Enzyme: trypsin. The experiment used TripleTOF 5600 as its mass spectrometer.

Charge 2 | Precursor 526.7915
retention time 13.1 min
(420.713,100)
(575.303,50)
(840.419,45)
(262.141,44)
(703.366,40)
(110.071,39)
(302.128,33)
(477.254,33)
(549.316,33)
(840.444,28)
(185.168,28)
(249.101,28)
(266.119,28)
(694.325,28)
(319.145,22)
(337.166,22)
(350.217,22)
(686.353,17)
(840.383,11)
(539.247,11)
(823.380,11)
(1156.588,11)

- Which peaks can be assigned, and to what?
  y2 = 262.14, y5 = 575.30, y6 = 703.37, y7 = 840.42, y7 2+ = 420.71, y8 2+ = 477.25, b3 = 350.22, b5 = 549.32, y7-NH3 = 823.38, a2 = 185.17, imm H = 110.07

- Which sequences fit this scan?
  1) VIHQALEDK (near certain)

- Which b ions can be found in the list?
  b3 and b5.

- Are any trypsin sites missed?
  None.

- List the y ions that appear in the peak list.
  y2, y5, y6, y7 and y8.